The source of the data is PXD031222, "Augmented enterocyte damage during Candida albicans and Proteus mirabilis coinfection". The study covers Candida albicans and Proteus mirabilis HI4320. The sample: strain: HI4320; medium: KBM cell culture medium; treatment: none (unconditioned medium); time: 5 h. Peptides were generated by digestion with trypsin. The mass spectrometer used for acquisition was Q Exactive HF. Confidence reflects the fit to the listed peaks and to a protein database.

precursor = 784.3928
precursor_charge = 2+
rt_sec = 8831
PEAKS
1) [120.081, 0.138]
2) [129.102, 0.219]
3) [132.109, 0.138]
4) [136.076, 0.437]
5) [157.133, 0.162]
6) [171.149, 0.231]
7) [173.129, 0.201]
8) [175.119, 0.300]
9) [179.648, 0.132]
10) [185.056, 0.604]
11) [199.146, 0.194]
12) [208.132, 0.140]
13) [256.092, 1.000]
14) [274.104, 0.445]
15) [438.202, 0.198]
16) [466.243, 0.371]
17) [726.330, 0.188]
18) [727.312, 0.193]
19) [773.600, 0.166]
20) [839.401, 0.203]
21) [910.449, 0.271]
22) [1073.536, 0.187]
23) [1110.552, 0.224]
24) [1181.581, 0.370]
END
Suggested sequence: DSAIASLALMEAGYR (prob. 99%)
Modified residues: none | Elemental formula: C67H110N18O23S | Monoisotopic mass: 1566.7712 Da | Mass error: -0.1 ppm | Backbone bonds with an ion: 8 of 14 | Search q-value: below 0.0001 | Organism: Proteus mirabilis | Order not shown by the fragments: D1-A3, S6-L7, M10-E11, A12-Y14
Fragment ions: 256.092 b3-H2O, 185.056 b2-H2O, 274.104 b3, 136.076 Y immonium, 466.243 y4, 1181.581 y11, 175.119 y1, 910.449 y8, 1110.552 y10, 839.401 y7, 726.330 y6